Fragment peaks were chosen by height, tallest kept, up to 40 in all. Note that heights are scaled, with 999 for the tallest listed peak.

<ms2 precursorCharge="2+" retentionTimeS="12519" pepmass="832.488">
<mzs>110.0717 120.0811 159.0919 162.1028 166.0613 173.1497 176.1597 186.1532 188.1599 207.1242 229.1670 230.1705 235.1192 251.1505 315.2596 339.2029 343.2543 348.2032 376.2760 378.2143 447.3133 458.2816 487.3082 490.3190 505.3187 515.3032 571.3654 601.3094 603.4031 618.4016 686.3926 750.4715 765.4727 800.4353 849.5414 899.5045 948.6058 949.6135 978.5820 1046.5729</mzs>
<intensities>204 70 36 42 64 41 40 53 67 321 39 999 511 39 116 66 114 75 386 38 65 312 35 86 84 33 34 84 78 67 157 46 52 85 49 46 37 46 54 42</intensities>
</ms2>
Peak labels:
120.08  Imm-F
230.17  whole tag
315.26  a1
343.25  b1
376.28  y1
458.28  b2
487.31  y2-H2O
505.32  y2
571.37  b3
618.40  y3
686.39  b4
765.47  y4
800.44  b5
899.50  b6
978.58  y6
1046.57  b7
Hits:
- [+229.1629]-IDLDNVFLEK[+229.1629] [very strong, 99%]
Modifications: a TMT 6/10/11-plex tag on the N-terminus and a TMT 6/10/11-plex tag on K10
Formula: C71[13C]8H128N14[15N]2O22
Monoisotopic mass: 1662.9598 Da
Explained intensity: 55%
Bond coverage: 9 of 9
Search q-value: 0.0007
Measured neutral mass: 1662.961 Da
Residues the ladder does not order: none

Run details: The biological material was derived from Emiliania huxleyi. Peptides were generated by digestion with trypsin. Fragmentation was carried out by HCD, with Q Exactive HF as the instrument.